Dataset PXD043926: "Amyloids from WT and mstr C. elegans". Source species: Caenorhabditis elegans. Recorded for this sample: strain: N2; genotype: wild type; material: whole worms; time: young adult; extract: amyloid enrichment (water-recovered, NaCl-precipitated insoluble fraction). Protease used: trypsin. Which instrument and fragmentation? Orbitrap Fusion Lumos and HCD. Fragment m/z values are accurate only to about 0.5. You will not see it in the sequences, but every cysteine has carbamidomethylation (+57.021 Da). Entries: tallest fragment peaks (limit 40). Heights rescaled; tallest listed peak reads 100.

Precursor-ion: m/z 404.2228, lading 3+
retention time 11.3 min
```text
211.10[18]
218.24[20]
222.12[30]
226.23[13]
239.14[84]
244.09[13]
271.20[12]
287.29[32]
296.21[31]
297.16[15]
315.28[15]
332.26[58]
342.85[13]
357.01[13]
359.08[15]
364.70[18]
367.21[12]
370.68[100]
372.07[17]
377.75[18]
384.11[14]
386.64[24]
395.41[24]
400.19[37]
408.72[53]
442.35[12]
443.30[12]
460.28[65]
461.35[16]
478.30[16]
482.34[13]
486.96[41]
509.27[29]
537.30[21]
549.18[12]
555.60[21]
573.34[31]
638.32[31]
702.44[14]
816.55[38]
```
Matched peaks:
ion	m/z
y10³⁺	370.68
b2	239.14
y4	460.28
y3	332.26
y7²⁺	408.72
y9²⁺	486.96
y7	816.55
y5²⁺	287.29
b6	638.32
y5	573.34
b3	296.21
b5	509.27
y10²⁺	555.60
y2	218.24
a2	211.10
y4 iso1	461.35
y6	702.44
y4-NH3	443.30
a4 or b7-H2O²⁺	367.21
y4-H2O	442.35
Likeliest peptide: THGVNELKNAK
Confidence: firm, 99%
Competing matches: -
Modified residues: none
Calculated monoisotopic mass: 1209.6466 Da
Matched intensity: 67%
Organism: Caenorhabditis elegans
Observed mass: 1209.647 Da
Residues the ladder does not order: A10-K11